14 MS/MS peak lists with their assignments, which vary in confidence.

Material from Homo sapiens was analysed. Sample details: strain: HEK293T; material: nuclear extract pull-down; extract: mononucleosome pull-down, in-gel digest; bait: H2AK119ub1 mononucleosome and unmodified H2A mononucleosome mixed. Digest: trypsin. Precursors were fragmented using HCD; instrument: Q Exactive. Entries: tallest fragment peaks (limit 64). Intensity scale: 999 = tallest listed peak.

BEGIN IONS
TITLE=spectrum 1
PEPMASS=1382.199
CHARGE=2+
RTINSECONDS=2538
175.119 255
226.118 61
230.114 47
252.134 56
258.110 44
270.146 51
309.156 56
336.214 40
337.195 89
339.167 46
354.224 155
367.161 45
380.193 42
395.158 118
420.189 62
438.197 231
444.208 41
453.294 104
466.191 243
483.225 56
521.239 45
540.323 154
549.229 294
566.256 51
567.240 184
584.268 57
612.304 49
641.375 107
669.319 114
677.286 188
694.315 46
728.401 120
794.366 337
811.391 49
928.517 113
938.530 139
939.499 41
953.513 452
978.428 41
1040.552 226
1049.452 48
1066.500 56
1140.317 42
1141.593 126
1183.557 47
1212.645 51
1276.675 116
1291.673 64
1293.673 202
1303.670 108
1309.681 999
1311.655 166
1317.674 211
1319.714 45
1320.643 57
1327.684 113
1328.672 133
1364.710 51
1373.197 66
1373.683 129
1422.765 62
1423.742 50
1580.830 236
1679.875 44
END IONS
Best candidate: QEGPATQVDSAVGTLPATSPQSTSVQAK(+8) (confidence 0.99)
Modifications: a heavy SILAC label on K28 | Chemical formula: C109[13C]6H191N31[15N]2O45 | Monoisotopic mass: 2762.3814 Da | Bonds covered: 17 of 27
Fragment ions:
226.12 → int(PQ)
230.11 → a2
252.13 → int(PAT-18)
258.11 → b2
270.15 → int(PAT)
336.21 → y3-18
337.20 → y3-17
354.22 → y3
395.16 → b4-17
444.21 → int(TQVD)
453.29 → y4
466.19 → b5-17
483.23 → b5
540.32 → y5
566.26 → b6-18
567.24 → b6-17
584.27 → b6
641.38 → y6
694.32 → b7-18
728.40 → y7
794.37 → b8-17
811.39 → b8
953.51 → y9
1040.55 → y10
1066.50 → b11-18
1141.59 → y11
1183.56 → b12
1212.65 → y12
1291.67 → y13-18
1309.68 → y13
1373.20 → parent-18^2
1373.68 → parent-17^2
1422.77 → y14
1580.83 → y16
1679.88 → y17

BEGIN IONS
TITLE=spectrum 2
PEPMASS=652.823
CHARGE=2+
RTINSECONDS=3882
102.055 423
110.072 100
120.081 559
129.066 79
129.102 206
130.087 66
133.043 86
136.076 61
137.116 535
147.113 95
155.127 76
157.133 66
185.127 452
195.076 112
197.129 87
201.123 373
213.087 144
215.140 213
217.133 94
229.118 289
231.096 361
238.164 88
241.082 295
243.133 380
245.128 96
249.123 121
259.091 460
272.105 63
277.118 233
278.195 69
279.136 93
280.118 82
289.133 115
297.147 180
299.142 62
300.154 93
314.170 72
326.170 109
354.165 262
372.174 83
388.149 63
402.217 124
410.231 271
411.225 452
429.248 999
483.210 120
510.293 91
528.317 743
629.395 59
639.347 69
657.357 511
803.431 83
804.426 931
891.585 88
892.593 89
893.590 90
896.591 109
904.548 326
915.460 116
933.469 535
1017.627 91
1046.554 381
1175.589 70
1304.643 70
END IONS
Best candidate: EELEFEVPFR(+10) (confidence 0.99)
Modifications: a heavy SILAC label on R10 | Chemical formula: C54[13C]6H87N9[15N]4O19 | Monoisotopic mass: 1303.6324 Da | Bonds covered: 8 of 9
Fragment ions:
102.06 → a1
120.08 → immonium F
185.13 → y1
197.13 → int(VP)
201.12 → int(EV-28)
215.14 → int(EL-28)
217.13 → int(PF-28)
229.12 → int(EV)
231.10 → a2
241.08 → b2-18
243.13 → int(EL)
245.13 → int(PF)
249.12 → int(EF-28)
259.09 → b2
277.12 → int(EF)
326.17 → int(EVP)
354.17 → b3-18
372.17 → b3
429.25 → y3
483.21 → b4-18
528.32 → y4
639.35 → y5-18
657.36 → y5
804.43 → y6
915.46 → y7-18
933.47 → y7
1046.55 → y8
1175.59 → y9
1304.64 → parent

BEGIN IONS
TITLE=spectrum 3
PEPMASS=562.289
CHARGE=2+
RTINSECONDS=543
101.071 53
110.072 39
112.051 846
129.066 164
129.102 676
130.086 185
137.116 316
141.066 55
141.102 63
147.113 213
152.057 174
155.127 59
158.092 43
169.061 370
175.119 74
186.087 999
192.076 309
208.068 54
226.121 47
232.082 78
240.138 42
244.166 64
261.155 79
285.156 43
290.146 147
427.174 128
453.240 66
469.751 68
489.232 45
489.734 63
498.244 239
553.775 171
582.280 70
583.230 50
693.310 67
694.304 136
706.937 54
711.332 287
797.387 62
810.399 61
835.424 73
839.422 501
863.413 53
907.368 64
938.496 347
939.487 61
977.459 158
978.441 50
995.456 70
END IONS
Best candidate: GQVKEEGINK + a sodium ion in place of a proton (+21.982 Da) (site open) (confidence 0.90)
Fragment ions:
101.07 → immonium Q
129.10 → y1-18
130.09 → y1-17
147.11 → y1
158.09 → a2
169.06 → b2-17
186.09 → b2
261.16 → y2
285.16 → b3
469.75 → y8^2
489.23 → b9^2
553.78 → parent-17^2
582.28 → y5
693.31 → b6
694.30 → y6-17
711.33 → y6
835.42 → a8
839.42 → y7
863.41 → b8
938.50 → y8
977.46 → b9

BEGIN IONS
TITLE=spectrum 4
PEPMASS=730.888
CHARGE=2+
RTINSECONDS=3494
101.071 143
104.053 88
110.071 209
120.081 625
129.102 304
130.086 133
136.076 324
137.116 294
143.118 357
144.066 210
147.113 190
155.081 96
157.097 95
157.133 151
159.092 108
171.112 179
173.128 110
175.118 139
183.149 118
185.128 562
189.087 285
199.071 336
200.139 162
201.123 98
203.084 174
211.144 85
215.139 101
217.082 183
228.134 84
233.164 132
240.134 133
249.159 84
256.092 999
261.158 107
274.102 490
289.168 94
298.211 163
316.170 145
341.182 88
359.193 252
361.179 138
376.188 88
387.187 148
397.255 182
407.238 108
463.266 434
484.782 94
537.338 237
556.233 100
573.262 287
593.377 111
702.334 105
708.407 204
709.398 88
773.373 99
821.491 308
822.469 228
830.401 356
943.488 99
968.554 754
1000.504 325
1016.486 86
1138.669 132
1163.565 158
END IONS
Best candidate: IALYGLGSIPDE(cam)R (confidence 0.70)
Fragment ions:
136.08 → immonium Y
157.13 → a2
175.12 → y1
185.13 → b2
228.13 → int(GLG)
298.21 → b3
361.18 → y2
387.19 → y6^2
556.23 → y4-17
573.26 → y4
773.37 → y6
830.40 → y7
943.49 → y8
1000.50 → y9
1163.57 → y10

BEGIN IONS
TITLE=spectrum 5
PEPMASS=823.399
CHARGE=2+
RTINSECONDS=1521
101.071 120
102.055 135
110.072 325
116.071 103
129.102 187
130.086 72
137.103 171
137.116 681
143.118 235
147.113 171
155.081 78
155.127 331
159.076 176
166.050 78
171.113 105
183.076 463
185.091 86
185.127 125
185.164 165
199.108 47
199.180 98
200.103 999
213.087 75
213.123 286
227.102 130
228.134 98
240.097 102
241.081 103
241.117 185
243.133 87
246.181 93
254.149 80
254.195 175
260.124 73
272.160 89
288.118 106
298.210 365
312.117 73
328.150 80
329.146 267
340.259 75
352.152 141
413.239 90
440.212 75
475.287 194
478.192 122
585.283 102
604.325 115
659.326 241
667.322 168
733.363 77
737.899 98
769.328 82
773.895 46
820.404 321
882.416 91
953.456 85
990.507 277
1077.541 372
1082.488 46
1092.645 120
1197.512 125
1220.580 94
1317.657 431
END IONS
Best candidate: AQEPE(me)SGLSEETQVK (confidence 0.90)
Modifications: methylation on E5 | Chemical formula: C68H112N18O29 | Monoisotopic mass: 1644.7843 Da | Bonds covered: 10 of 14
Fragment ions:
101.07 → immonium Q
102.06 → immonium E
129.10 → y1-18
130.09 → y1-17
147.11 → y1
183.08 → b2-17
200.10 → b2
246.18 → y2
288.12 → int(E(me)SG)
312.12 → b3-17
328.15 → int(PE(me)S)
329.15 → b3
475.29 → y4
585.28 → int(PE(me)SGLS)
604.33 → y5
659.33 → y12^2
733.36 → y6
820.40 → y7
990.51 → y9
1077.54 → y10
1317.66 → y12

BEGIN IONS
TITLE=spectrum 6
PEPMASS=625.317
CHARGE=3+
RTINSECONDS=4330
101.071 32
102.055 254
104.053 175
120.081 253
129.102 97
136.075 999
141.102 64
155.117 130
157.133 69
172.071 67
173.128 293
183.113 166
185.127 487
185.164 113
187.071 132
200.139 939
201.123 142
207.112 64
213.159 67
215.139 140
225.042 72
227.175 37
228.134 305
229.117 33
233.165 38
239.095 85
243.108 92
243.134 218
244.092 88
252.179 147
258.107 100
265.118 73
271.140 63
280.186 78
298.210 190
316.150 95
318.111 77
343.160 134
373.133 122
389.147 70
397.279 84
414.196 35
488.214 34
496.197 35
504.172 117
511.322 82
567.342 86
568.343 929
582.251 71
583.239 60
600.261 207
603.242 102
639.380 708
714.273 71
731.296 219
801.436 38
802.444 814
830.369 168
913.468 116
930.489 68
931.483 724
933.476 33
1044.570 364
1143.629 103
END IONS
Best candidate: NIDAGEMVIEYAGNVIR(+10) (confidence 0.99)
Modifications: a heavy SILAC label on R17 | Chemical formula: C74[13C]6H130N18[15N]4O27S | Monoisotopic mass: 1872.9279 Da | Bonds covered: 14 of 16
Fragment ions:
102.06 → immonium E
104.05 → immonium M
136.08 → immonium Y
172.07 → int(GN)
185.13 → y1
185.16 → int(VI-28)
187.07 → int(DA)
200.14 → a2
201.12 → int(ID-28)
213.16 → int(VI)
215.14 → int(IE-28)
228.13 → b2
229.12 → int(ID)
243.11 → int(AGN)
243.13 → int(IE)
244.09 → int(DAG)
258.11 → int(AGE)
271.14 → int(GNV)
298.21 → y2
318.11 → int(GEM)
343.16 → b3
373.13 → int(DAGE)
389.15 → int(AGEM)
397.28 → y3
414.20 → b4
511.32 → y4
568.34 → y5
582.25 → b6-18
583.24 → b6-17
600.26 → b6
639.38 → y6
714.27 → b7-17
731.30 → b7
802.44 → y7
830.37 → b8
913.47 → y8-18
931.48 → y8
1044.57 → y9
1143.63 → y10

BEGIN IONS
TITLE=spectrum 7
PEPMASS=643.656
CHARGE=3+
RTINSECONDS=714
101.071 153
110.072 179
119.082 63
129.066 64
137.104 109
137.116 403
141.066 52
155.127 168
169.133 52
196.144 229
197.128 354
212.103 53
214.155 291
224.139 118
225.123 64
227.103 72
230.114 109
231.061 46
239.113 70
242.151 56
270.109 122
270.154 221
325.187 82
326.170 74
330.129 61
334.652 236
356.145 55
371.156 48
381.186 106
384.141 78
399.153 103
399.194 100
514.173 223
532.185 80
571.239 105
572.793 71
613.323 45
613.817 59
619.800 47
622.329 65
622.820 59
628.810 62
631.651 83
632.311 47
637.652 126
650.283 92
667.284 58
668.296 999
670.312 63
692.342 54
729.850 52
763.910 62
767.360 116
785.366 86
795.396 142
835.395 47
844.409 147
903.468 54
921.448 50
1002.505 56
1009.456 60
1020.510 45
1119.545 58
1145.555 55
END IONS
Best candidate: QLTQTTHTDK(+8)VPGDEDK(+8) (confidence 0.99)
Modifications: a heavy SILAC label on K10 and a heavy SILAC label on K17 | Chemical formula: C67[13C]12H129N19[15N]4O32 | Monoisotopic mass: 1927.9458 Da | Bonds covered: 11 of 16
Fragment ions:
101.07 → a1
110.07 → immonium H
137.12 → y1-18
155.13 → y1
169.13 → int(VP-28)
197.13 → int(VP)
212.10 → int(TQ-18)
214.16 → a2
224.14 → b2-18
225.12 → b2-17
230.11 → int(TQ)
239.11 → int(TH)
242.15 → b2
270.11 → int(PGD)
270.15 → y2
325.19 → b3-18
326.17 → b3-17
334.65 → y6^2
381.19 → y3-18
399.15 → int(PGDE)
399.19 → y3
514.17 → int(PGDED)
571.24 → y5
572.79 → b10-18^2
619.80 → y11-18^2
622.33 → b11-18^2
622.82 → b11-17^2
628.81 → y11^2
637.65 → parent-18^3
650.28 → y6-18
668.30 → y6
729.85 → y13^2
767.36 → y7
785.37 → y14-17^2
835.40 → y15-18^2
844.41 → y15^2
903.47 → y8
1009.46 → b9-17
1119.55 → y10
1145.56 → b10-17

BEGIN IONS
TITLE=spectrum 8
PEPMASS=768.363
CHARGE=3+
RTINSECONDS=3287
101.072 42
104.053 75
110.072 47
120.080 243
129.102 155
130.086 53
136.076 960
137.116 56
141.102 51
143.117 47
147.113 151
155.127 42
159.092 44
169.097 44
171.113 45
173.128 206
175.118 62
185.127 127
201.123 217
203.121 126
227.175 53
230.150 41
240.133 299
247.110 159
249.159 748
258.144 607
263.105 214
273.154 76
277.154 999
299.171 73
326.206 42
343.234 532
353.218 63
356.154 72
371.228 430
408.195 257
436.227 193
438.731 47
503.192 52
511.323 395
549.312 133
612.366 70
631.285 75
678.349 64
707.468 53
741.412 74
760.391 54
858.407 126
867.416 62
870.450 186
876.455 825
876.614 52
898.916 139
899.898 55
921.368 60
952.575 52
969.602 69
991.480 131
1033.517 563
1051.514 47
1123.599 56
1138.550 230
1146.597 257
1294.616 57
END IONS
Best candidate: YIMVPSGNM(ox)GVFDPTEIHNR(+10) (confidence 0.98)
Modifications: oxidation on M9 and a heavy SILAC label on R20 | Chemical formula: C94[13C]6H153N23[15N]4O31S2 | Monoisotopic mass: 2302.0750 Da | Bonds covered: 11 of 19
Fragment ions:
104.05 → immonium M
110.07 → immonium H
120.08 → immonium F
136.08 → immonium Y
185.13 → y1
249.16 → a2
277.15 → b2
299.17 → y2
356.15 → int(PSGN)
408.20 → b3
436.23 → y3
438.73 → y7^2
503.19 → int(PSGNM(ox))
549.31 → y4
678.35 → y5
876.46 → y7
898.92 → y16^2
991.48 → y8
1138.55 → y9

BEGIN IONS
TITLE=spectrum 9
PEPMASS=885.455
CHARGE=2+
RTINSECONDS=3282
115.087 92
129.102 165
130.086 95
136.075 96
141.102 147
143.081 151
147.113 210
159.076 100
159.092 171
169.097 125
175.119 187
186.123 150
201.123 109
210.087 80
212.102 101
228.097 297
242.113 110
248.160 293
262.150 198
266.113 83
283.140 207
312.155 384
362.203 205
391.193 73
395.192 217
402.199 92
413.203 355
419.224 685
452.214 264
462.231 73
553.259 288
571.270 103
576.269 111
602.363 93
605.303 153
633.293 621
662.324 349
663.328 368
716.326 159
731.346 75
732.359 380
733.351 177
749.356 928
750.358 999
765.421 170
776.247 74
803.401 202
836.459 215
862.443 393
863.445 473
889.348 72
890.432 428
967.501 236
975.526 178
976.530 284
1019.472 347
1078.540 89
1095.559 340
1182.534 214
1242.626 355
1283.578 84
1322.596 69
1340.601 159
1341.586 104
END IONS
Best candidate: EVNK(cam)FQMAYSNLLR (confidence 0.45); or E(cam)VNKFQMAYSNLLR (confidence 0.20); or (cam)-EVNKFQMAYSNLLR (confidence 0.05)
Too few site-determining ions to place the modification firmly.
Fragment ions for the leading candidate:
136.08 → immonium Y
175.12 → y1
201.12 → a2
602.36 → y5
765.42 → y6
803.40 → b6
836.46 → y7
967.50 → y8
1078.54 → y9-17
1095.56 → y9
1242.63 → y10

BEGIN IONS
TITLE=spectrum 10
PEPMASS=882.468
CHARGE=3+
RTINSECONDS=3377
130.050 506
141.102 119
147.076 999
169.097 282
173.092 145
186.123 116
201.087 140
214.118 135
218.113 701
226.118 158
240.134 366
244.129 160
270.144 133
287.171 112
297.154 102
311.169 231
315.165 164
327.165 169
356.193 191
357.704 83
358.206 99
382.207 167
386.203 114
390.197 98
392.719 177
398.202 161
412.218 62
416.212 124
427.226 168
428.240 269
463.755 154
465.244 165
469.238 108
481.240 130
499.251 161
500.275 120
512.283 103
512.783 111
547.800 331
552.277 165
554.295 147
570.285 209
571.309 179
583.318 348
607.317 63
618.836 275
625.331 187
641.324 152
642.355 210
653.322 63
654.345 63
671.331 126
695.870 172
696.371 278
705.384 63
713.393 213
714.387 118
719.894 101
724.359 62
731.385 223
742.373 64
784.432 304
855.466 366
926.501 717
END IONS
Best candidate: IGNTSPLTTLPESSAFAKGGFHPWK selected as M+2 (confidence 0.20); or EGKENLKPWKPGVEANPGPLNKDK (confidence 0.10)
Another sequence also explains some of the peaks.
Fragment ions for the leading candidate:
358.21 → a4
386.20 → b4
552.28 → b6-18
570.29 → b6
784.43 → b8

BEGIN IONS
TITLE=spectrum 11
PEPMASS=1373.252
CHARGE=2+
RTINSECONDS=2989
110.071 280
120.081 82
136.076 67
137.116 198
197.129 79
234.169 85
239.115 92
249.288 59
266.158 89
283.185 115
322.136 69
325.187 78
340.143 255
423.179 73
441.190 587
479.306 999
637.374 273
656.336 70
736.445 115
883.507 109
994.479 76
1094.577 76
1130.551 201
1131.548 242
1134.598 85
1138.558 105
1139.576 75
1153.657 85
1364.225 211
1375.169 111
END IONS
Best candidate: AMHTPK(+8)PSVGEEK(+8)DIIIFVGTPVQK(+8) (confidence 0.90)
Modifications: a heavy SILAC label on K6, a heavy SILAC label on K13 and a heavy SILAC label on K25 | Chemical formula: C105[13C]18H201N25[15N]6O36S | Monoisotopic mass: 2744.4997 Da | Bonds covered: 7 of 24
Fragment ions:
110.07 → immonium H
120.08 → immonium F
137.12 → y1-18
197.13 → int(PV)
234.17 → int(PK(+8))
239.12 → int(HT)
266.16 → y2-17
283.19 → y2
322.14 → b3-18
325.19 → int(PVQ)
340.14 → b3
423.18 → b4-18
441.19 → b4
479.31 → y4
637.37 → y6
656.34 → b6-18
736.45 → y7
883.51 → y8

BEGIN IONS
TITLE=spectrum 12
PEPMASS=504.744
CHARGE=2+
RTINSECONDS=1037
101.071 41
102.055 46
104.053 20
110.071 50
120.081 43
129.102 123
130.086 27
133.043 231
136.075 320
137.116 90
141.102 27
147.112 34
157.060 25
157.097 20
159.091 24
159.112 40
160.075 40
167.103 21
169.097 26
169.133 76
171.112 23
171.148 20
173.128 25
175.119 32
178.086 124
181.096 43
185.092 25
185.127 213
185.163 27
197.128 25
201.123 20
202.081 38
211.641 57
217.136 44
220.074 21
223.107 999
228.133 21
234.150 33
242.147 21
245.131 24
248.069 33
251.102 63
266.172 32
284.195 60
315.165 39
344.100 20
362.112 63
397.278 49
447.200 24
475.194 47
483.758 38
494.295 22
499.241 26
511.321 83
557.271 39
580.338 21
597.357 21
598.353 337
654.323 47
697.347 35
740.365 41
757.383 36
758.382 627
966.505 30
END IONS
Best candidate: SYC(cam)SNLVR(+10) (confidence 0.99)
Modifications: carbamidomethylation on C3 and a heavy SILAC label on R8 | Chemical formula: C35[13C]6H67N9[15N]4O14S | Monoisotopic mass: 1007.4734 Da | Bonds covered: 6 of 7
Fragment ions:
133.04 → immonium C(cam)
136.08 → immonium Y
185.13 → y1
202.08 → int(SN)
220.07 → int(C(cam)S-28)
223.11 → a2
228.13 → int(NL)
248.07 → int(C(cam)S)
251.10 → b2
284.20 → y2
315.17 → int(SNL)
344.10 → int(C(cam)SN-18)
362.11 → int(C(cam)SN)
397.28 → y3
475.19 → int(C(cam)SNL)
494.30 → y4-17
511.32 → y4
580.34 → y5-18
598.35 → y5
758.38 → y6

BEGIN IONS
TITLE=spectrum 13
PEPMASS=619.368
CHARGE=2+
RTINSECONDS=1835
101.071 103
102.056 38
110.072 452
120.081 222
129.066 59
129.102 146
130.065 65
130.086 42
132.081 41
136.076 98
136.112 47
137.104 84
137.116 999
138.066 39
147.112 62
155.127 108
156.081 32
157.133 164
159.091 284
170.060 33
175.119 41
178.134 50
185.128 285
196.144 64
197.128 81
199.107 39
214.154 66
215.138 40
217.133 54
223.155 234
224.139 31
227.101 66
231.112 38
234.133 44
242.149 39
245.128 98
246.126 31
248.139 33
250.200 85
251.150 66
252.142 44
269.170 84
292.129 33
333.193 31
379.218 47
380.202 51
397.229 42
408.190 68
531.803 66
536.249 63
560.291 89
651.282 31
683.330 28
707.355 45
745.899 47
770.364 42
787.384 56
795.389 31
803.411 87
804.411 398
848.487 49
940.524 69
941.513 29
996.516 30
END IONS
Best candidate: LAIK(+8)PFYQNK(+8) (confidence 0.99)
Modifications: a heavy SILAC label on K4 and a heavy SILAC label on K10 | Chemical formula: C47[13C]12H92N10[15N]4O14 | Monoisotopic mass: 1236.7201 Da | Bonds covered: 8 of 9
Fragment ions:
101.07 → immonium Q
120.08 → immonium F
136.08 → immonium Y
137.12 → y1-18
155.13 → y1
157.13 → a2
185.13 → b2
252.14 → y2-17
269.17 → y2
379.22 → y3-18
380.20 → y3-17
397.23 → y3
408.19 → int(PFY)
536.25 → int(PFYQ)
560.29 → y4
707.36 → y5
787.38 → y6-17
804.41 → y6
940.52 → y7

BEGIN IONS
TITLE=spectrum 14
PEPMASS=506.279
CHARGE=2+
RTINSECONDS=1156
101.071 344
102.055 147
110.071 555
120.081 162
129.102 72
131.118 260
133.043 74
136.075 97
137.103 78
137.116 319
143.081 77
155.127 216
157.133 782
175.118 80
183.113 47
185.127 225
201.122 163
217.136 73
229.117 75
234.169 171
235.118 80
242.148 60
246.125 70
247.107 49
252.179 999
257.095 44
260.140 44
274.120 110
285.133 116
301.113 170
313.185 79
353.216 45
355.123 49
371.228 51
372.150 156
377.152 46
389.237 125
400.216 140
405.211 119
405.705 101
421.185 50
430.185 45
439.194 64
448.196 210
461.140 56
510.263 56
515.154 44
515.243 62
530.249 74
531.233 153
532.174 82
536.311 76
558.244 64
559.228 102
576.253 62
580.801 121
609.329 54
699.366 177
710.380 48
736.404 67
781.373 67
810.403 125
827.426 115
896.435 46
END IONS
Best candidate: ALQYFHPK(+8) (confidence 0.99)
Modifications: a heavy SILAC label on K8 | Chemical formula: C43[13C]6H70N10[15N]2O11 | Monoisotopic mass: 1010.5429 Da | Bonds covered: 6 of 7
Fragment ions:
101.07 → immonium Q
110.07 → immonium H
120.08 → immonium F
136.08 → immonium Y
137.12 → y1-18
155.13 → y1
157.13 → a2
185.13 → b2
234.17 → y2-18
235.12 → int(HP)
242.15 → int(LQ)
252.18 → y2
260.14 → y4-17^2
285.13 → int(FH)
313.19 → b3
371.23 → y3-18
389.24 → y3
405.21 → int(LQY)
405.71 → y6-17^2
439.19 → int(QYF)
448.20 → int(YFH)
536.31 → y4
576.25 → int(QYFH)
699.37 → y5
810.40 → y6-17
827.43 → y6